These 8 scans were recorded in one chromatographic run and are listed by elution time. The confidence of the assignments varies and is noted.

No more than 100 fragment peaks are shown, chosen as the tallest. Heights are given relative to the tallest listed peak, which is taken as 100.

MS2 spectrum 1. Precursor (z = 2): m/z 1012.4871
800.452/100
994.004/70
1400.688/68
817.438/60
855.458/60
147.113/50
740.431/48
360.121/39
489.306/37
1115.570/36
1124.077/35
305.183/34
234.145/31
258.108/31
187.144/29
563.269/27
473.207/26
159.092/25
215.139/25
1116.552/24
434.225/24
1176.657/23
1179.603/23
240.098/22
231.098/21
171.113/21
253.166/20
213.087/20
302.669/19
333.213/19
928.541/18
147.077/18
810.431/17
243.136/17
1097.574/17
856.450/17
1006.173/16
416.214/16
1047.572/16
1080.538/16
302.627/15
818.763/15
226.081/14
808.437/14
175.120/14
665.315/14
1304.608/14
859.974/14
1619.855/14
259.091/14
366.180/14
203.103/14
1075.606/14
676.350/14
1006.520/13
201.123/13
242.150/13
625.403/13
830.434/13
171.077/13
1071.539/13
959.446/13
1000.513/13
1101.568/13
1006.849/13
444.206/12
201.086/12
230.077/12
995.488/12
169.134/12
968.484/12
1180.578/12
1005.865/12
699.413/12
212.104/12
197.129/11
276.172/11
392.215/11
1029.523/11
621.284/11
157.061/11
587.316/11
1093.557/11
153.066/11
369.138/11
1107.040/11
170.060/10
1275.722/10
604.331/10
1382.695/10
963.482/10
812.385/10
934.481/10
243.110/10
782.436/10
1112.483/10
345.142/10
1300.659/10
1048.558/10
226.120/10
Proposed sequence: NPENTPIRNYM[Oxidation]LEEASK with an M+2 precursor 65%; else none of these 35%
Annotated peaks: [(147.113, "y1"), (212.104, "b2"), (234.145, "y2"), (305.183, "y3"), (416.214, "y4-H2O"), (434.225, "y4"), (563.269, "y5"), (676.350, "y6")]

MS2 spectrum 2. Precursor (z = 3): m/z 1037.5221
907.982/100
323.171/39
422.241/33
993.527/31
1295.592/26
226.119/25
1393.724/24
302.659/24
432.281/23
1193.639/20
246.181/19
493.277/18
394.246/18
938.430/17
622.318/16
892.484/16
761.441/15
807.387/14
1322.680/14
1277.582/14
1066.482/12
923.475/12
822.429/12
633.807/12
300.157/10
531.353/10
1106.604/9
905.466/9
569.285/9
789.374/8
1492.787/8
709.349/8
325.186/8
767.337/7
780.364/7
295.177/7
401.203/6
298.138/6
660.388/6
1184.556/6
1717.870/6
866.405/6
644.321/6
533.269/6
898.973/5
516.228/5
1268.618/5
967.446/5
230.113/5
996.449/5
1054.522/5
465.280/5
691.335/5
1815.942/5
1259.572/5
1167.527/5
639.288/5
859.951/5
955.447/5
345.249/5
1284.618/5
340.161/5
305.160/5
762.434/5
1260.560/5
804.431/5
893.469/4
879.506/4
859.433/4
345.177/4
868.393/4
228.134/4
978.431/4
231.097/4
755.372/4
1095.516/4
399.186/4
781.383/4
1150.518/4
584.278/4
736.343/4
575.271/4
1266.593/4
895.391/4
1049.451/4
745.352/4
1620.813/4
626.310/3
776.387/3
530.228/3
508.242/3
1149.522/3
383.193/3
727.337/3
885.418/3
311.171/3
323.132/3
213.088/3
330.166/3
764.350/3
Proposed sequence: AEVTDKYMQTQPPQVAESLTMTEVSVVK with an M+1 precursor 99%
Molecular formula: C134H221N33O47S2
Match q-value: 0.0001
Annotated peaks: [(213.088, "int. TE-H2O"), (226.119, "int. QP"), (228.134, "int. QV"), (230.113, "int. QT"), (231.097, "int. TE"), (246.181, "y2"), (300.157, "b3"), (323.171, "int. QPP"), (325.186, "int. PQV"), (330.166, "int. EVT"), (345.177, "int. TDK"), (345.249, "y3"), (383.193, "b4-H2O"), (401.203, "b4"), (422.241, "int. PPQV"), (432.281, "y4"), (493.277, "int. PPQVA"), (508.242, "int. TDKY"), (516.228, "b5"), (531.353, "y5"), (575.271, "b10-H2O++"), (584.278, "b10++"), (622.318, "int. PPQVAE"), (626.310, "b6-H2O"), (639.288, "b11-H2O++"), (644.321, "b6"), (660.388, "y6"), (736.343, "b13-H2O++"), (745.352, "b13++"), (761.441, "y7"), (789.374, "b7-H2O"), (807.387, "b7"), (885.418, "b16-H2O++"), (892.484, "y8"), (898.973, "y17-H2O++"), (907.982, "y17++"), (938.430, "b8"), (993.527, "y9"), (1049.451, "b9-NH3"), (1066.482, "b9"), (1106.604, "y10"), (1149.522, "b10-H2O"), (1150.518, "b10-NH3"), (1167.527, "b10"), (1193.639, "y11"), (1277.582, "b11-H2O"), (1295.592, "b11"), (1322.680, "y12"), (1393.724, "y13"), (1492.787, "y14")]

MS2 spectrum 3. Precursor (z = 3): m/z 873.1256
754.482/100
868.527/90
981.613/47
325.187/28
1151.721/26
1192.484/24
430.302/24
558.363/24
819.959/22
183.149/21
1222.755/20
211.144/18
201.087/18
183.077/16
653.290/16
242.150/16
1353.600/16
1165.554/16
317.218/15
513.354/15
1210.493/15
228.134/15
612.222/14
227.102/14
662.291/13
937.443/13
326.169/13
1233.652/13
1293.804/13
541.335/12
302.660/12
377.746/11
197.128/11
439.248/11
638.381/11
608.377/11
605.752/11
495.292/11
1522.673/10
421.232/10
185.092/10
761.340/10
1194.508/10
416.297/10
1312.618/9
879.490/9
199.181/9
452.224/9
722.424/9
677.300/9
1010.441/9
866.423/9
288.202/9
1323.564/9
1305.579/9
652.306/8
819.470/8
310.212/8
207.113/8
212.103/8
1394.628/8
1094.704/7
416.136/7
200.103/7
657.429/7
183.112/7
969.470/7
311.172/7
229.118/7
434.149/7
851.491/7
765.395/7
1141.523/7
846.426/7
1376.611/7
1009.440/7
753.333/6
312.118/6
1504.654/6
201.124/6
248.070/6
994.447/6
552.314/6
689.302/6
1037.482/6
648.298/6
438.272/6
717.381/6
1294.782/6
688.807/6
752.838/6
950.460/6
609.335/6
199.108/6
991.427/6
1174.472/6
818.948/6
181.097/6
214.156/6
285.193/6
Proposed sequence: EAEDNAELHSNIAAGLINPVQLGIK with an M+1 precursor 99%
Molecular formula: C113H186N32O39
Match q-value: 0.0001
Annotated peaks: [(183.077, "b2-H2O"), (197.128, "int. PV"), (200.103, "int. AAG"), (201.087, "b2"), (212.103, "int. NP"), (214.156, "int. QL-CO"), (228.134, "int. NI"), (242.150, "int. QL"), (311.172, "int. NPV"), (312.118, "b3-H2O"), (317.218, "y3"), (325.187, "int. INP"), (377.746, "y7++"), (430.302, "y4"), (438.272, "int. LINP"), (452.224, "int. LHSN"), (495.292, "int. PVQLG"), (541.335, "y5-NH3"), (558.363, "y5"), (605.752, "b11++"), (608.377, "int. PVQLGI"), (612.222, "b6-H2O"), (653.290, "b12-H2O++"), (657.429, "y6"), (662.291, "b12++"), (688.807, "b13-H2O++"), (689.302, "b13-NH3++"), (752.838, "b15-H2O++"), (753.333, "b15-NH3++"), (754.482, "y7"), (851.491, "y8-NH3"), (866.423, "b17-NH3++"), (868.527, "y8"), (981.613, "y9"), (991.427, "b9-H2O"), (1094.704, "y10"), (1151.721, "y11"), (1192.484, "b11-H2O"), (1210.493, "b11"), (1222.755, "y12"), (1293.804, "y13"), (1305.579, "b12-H2O"), (1376.611, "b13-H2O"), (1394.628, "b13"), (1504.654, "b15-H2O"), (1522.673, "b15")]

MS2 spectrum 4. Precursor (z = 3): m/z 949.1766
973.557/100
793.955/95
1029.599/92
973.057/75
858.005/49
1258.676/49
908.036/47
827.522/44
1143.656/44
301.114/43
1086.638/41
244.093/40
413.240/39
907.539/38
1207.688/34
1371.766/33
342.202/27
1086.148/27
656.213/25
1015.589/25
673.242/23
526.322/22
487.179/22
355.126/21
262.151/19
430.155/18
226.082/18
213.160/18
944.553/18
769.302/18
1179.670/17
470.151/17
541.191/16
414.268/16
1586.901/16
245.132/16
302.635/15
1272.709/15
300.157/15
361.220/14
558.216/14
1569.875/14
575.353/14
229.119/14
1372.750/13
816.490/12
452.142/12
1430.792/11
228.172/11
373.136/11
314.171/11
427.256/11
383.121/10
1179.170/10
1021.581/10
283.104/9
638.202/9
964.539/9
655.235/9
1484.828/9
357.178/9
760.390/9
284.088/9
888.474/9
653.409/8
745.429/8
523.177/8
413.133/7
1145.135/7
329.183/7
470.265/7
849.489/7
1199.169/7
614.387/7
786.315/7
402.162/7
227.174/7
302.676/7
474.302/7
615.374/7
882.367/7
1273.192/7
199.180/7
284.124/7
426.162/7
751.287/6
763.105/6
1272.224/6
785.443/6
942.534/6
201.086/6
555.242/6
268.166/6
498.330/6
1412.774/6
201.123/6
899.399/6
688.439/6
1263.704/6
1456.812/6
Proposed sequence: DANEGADIIMVKPGITYLDVIANVRR with an M+2 precursor 99%
Molecular formula: C124H207N35O39S
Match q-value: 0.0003
Annotated peaks: [(199.180, "int. II-CO"), (201.123, "int. DI-CO"), (213.160, "int. VI"), (226.082, "int. NE-H2O"), (227.174, "int. II"), (228.172, "int. VK"), (229.119, "int. DI"), (244.093, "int. NE"), (245.132, "int. IM"), (268.166, "int. PGI"), (283.104, "b3-H2O"), (284.088, "b3-NH3"), (300.157, "int. ADI"), (301.114, "b3"), (342.202, "int. DII"), (357.178, "int. GADI"), (373.136, "int. EGAD"), (402.162, "a4"), (413.133, "b4-NH3"), (413.240, "int. ADII"), (414.268, "y7++"), (430.155, "b4"), (470.151, "b5-NH3"), (487.179, "b5"), (526.322, "y4-H2O"), (541.191, "b6-NH3"), (558.216, "b6"), (615.374, "y5"), (655.235, "b7-H2O"), (656.213, "b7-NH3"), (673.242, "b7"), (745.429, "y13++"), (769.302, "b8-NH3"), (785.443, "y14-NH3++"), (786.315, "b8"), (793.955, "y14++"), (827.522, "y7"), (849.489, "y15-NH3++"), (858.005, "y15++"), (899.399, "b9"), (907.539, "y16++"), (908.036, "y16++ iso1"), (942.534, "y8"), (964.539, "y17-NH3++"), (973.057, "y17++"), (973.557, "y17++ iso1"), (1029.599, "y18++"), (1086.148, "y19++"), (1143.656, "y20++"), (1179.170, "y21++"), (1179.670, "y21++ iso1"), (1199.169, "y22-NH3++"), (1207.688, "y22++"), (1263.704, "y23-NH3++"), (1272.224, "y23++"), (1569.875, "y14-NH3"), (1586.901, "y14")]

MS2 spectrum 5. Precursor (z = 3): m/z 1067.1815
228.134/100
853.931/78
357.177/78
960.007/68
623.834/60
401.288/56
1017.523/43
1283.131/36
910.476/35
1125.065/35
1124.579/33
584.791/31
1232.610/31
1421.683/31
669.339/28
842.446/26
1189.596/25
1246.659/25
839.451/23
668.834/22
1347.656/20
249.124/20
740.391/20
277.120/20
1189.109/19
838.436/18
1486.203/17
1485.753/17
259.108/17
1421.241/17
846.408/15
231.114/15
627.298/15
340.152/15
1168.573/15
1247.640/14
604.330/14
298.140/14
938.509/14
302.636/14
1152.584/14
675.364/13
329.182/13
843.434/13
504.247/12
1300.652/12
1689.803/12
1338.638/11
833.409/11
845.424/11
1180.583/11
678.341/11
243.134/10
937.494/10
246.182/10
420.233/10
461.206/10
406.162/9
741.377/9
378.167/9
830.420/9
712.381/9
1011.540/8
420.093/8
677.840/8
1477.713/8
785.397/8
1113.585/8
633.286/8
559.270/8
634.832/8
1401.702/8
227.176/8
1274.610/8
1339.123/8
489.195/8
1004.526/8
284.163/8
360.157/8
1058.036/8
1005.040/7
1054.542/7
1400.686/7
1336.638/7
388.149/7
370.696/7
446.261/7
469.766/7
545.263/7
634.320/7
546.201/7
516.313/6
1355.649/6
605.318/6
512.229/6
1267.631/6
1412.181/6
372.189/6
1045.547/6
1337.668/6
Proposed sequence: NIEFETSEDVDVLPTFDSMNLREDLLR with an M+2 precursor 99%
Molecular formula: C138H217N35O50S
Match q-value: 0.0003
Annotated peaks: [(227.176, "int. LL"), (228.134, "b2"), (231.114, "int. TF-H2O"), (243.134, "int. IE"), (249.124, "int. TF"), (259.108, "int. EF-H2O"), (277.120, "int. EF"), (329.182, "a3"), (340.152, "b3-NH3"), (357.177, "b3"), (360.157, "int. FET-H2O"), (378.167, "int. FET"), (388.149, "int. EFE-H2O"), (401.288, "y3"), (406.162, "int. EFE"), (461.206, "int. PTFD"), (504.247, "b4"), (516.313, "y4"), (623.834, "y10++"), (633.286, "b5"), (845.424, "y14-NH3++"), (853.931, "y14++"), (910.476, "y15++"), (960.007, "y16++"), (1017.523, "y17++"), (1124.579, "y19++"), (1180.583, "y20-NH3++"), (1232.610, "y21++"), (1246.659, "y10"), (1274.610, "y22-NH3++"), (1283.131, "y22++"), (1338.638, "y23-H2O++"), (1339.123, "y23-NH3++"), (1347.656, "y23++"), (1412.181, "y24-H2O++"), (1689.803, "b15")]

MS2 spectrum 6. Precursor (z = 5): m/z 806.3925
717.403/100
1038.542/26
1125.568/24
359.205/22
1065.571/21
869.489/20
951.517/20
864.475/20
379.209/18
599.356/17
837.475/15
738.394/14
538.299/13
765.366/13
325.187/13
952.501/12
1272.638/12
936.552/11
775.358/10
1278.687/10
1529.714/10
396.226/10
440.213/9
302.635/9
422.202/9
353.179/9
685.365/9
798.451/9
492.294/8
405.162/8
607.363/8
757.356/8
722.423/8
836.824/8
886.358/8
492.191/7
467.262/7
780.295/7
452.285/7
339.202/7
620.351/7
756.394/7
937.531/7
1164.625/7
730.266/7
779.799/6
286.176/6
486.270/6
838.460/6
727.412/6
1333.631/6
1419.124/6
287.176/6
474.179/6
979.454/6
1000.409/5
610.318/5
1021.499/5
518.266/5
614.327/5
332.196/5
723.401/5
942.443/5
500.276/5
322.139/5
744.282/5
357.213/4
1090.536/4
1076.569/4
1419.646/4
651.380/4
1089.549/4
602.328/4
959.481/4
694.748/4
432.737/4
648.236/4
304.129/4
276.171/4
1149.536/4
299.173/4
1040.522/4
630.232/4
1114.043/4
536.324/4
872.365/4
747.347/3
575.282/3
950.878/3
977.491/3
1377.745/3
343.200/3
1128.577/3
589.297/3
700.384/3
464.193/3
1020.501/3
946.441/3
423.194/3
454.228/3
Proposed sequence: EAGLSYATLAIVTDYC[Carbamidomethyl]AWHDSHDAVNVEVVMANFKK with an M+3 precursor 90%
Molecular formula: C179H270N46O56S2
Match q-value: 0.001
Annotated peaks: [(353.179, "b4-H2O"), (440.213, "b5-H2O"), (536.324, "y4"), (607.363, "y5"), (738.394, "y6"), (775.358, "b8-H2O"), (837.475, "y7"), (936.552, "y8"), (959.481, "b10-H2O"), (977.491, "b10"), (1020.501, "y18++"), (1065.571, "y9"), (1164.625, "y10"), (1278.687, "y11"), (1377.745, "y12")]

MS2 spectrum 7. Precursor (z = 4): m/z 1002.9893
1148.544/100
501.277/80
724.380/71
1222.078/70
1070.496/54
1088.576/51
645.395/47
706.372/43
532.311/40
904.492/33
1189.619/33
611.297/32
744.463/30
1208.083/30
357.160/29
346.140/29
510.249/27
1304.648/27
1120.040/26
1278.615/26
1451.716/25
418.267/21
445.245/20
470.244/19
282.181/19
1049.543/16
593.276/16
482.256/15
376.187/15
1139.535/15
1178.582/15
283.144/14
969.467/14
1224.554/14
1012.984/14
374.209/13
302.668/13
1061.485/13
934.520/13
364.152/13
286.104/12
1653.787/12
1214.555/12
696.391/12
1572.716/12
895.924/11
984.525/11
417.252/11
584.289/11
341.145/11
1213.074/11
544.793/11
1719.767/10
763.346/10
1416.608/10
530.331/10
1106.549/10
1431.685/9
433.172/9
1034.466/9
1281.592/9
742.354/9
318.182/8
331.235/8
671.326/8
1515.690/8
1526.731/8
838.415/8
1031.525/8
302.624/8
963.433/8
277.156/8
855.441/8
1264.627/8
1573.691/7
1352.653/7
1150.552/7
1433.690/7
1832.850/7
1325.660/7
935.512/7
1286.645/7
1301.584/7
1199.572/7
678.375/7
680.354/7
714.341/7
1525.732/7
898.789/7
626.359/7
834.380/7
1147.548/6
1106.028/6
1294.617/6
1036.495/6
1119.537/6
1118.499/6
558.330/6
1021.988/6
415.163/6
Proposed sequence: MAGLHTLPIDEFAEQHFSDVGFIFDTSPC[Carbamidomethyl]VLNSALK with an M+2 precursor 99%
Molecular formula: C181H272N44O55S2
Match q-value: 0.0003
Annotated peaks: [(318.182, "int. GFI"), (331.235, "y3"), (346.140, "int. FDT-H2O"), (357.160, "int. PC[Carbamidomethyl]V"), (364.152, "int. FDT"), (376.187, "int. IFD"), (417.252, "int. VGFI"), (418.267, "y4"), (470.244, "int. PC[Carbamidomethyl]VL"), (482.256, "a5"), (501.277, "y9++"), (510.249, "b5"), (532.311, "y5"), (544.793, "y10++"), (584.289, "int. PC[Carbamidomethyl]VLN"), (611.297, "b6"), (645.395, "y6"), (696.391, "a7"), (706.372, "b7-H2O"), (724.380, "b7"), (744.463, "y7"), (895.924, "b16++"), (904.492, "y8"), (934.520, "b9"), (969.467, "b17++"), (984.525, "y9-NH3"), (1012.984, "b18++"), (1031.525, "b10-H2O"), (1049.543, "b10"), (1061.485, "b19-H2O++"), (1070.496, "b19++"), (1088.576, "y10"), (1120.040, "b20++"), (1139.535, "b21-H2O++"), (1148.544, "b21++"), (1178.582, "b11"), (1189.619, "y11"), (1213.074, "b22-H2O++"), (1222.078, "b22++"), (1278.615, "b23++"), (1286.645, "y12-H2O"), (1304.648, "y12"), (1325.660, "b12"), (1451.716, "y13"), (1525.732, "b14"), (1526.731, "b14 iso1"), (1653.787, "b15")]

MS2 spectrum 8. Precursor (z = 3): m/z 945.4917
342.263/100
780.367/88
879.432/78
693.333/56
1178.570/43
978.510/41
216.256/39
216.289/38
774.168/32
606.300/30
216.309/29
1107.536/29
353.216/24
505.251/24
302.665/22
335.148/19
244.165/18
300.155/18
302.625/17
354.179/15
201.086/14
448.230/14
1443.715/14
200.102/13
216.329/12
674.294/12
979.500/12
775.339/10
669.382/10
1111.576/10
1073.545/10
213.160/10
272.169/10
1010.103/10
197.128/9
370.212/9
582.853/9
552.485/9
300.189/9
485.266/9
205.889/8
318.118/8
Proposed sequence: GQSVLALTGASTLEDLVAEVVSSTGIC[Carbamidomethyl]R with an M+1 precursor 90%
Molecular formula: C119H205N33O44S
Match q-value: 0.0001
Annotated peaks: [(201.086, "int. AE"), (213.160, "int. VL"), (300.155, "int. VAE"), (300.189, "int. SVL"), (318.118, "y2-NH3"), (335.148, "y2"), (354.179, "b4-H2O"), (448.230, "y3"), (485.266, "b5"), (505.251, "y4"), (606.300, "y5"), (669.382, "b7"), (693.333, "y6"), (780.367, "y7"), (879.432, "y8"), (978.510, "y9"), (1107.536, "y10"), (1178.570, "y11"), (1443.715, "b15")]

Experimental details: The sample material stems from Echinococcus multilocularis. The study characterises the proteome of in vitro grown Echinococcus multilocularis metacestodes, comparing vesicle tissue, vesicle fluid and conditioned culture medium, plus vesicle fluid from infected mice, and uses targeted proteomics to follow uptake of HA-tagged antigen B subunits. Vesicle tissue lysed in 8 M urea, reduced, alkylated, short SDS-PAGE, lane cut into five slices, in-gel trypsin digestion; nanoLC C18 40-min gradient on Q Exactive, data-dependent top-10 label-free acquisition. Sample conditions: material: metacestode vesicle tissue; method: nanoLC C18, Q Exactive, data-dependent label-free. The proteins were cleaved with trypsin. Fragmentation by HCD.